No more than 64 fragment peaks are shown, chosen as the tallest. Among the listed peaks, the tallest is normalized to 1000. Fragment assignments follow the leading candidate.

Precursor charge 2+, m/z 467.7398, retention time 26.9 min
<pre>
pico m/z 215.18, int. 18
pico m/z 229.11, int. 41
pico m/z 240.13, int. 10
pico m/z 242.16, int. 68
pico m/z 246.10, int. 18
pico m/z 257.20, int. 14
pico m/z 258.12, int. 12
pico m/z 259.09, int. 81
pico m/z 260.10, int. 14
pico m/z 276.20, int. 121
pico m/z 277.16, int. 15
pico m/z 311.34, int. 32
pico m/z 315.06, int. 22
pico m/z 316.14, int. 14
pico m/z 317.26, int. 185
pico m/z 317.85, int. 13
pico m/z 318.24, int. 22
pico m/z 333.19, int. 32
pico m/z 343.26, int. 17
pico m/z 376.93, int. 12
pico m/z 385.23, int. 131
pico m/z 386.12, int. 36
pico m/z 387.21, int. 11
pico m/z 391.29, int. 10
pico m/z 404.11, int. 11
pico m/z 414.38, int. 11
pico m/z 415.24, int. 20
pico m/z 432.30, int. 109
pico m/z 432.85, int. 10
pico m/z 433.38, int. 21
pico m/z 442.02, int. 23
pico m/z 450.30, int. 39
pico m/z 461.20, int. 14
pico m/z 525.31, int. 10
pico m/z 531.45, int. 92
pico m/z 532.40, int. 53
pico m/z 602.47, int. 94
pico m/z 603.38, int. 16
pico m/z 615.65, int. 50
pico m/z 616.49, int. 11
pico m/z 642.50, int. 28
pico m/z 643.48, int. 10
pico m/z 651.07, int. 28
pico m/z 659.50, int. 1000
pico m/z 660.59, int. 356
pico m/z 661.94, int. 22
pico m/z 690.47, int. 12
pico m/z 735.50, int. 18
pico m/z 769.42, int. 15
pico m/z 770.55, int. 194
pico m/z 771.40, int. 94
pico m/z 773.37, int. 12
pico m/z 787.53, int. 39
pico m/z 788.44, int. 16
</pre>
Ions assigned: [(659.50, "y7"), (660.59, "y7 iso1"), (770.55, "y8-17"), (317.26, "y3"), (385.23, "y8-18^2"), (276.20, "b2"), (432.30, "y4"), (602.47, "y6"), (771.40, "y8-17 iso1"), (531.45, "y5"), (259.09, "b2-17"), (787.53, "y8"), (333.19, "b3"), (642.50, "y7-17"), (415.24, "y4-17"), (788.44, "y8 iso1"), (603.38, "y6 iso1"), (643.48, "y7-17 iso1")]
Possible peptides:
- FQGAVDAAR: 99%
Calculated mass: 933.4668 Da
Mass error: -1.9 ppm
Share of listed intensity explained: 77%
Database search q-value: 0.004
Peptide ends: one end was not made by the enzyme

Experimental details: Source organism: Arabidopsis thaliana. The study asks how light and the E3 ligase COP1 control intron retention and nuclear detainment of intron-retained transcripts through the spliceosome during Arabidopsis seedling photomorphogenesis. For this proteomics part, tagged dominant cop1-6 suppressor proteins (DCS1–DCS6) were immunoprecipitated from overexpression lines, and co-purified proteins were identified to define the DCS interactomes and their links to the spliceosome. Recorded for this sample: genotype: DCS4 overexpression (Flag tag); treatment: immunoprecipitation bait DCS4 (Flag tag). Proteins were proteolysed with trypsin. The mass spectrometer used was Orbitrap Fusion, with HCD as the fragmentation method. Fragment tolerance: 0.5 m/z.